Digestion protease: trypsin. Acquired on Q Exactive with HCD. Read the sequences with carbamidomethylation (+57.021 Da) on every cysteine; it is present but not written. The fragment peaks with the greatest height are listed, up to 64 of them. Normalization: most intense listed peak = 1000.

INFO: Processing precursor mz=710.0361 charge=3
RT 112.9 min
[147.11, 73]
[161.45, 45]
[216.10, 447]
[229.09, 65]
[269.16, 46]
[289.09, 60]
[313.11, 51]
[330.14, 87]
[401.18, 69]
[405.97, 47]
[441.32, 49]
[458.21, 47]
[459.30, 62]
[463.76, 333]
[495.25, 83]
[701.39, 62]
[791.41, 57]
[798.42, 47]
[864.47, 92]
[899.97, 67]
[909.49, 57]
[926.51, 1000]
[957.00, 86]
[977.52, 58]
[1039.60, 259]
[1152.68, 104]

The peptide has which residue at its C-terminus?
The residue is lysine (K).

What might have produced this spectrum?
{"TNNASSCQIIIPQNQVGRK": 0.99}

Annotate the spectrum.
[(926.51, "y8"), (216.10, "b2"), (463.76, "y8++"), (1039.60, "y9"), (1152.68, "y10"), (330.14, "b3"), (957.00, "y17++"), (147.11, "y1"), (401.18, "b4"), (899.97, "y16++"), (229.09, "internal NN"), (459.30, "y4"), (289.09, "internal CQ"), (909.49, "y8-NH3"), (313.11, "b3-NH3")]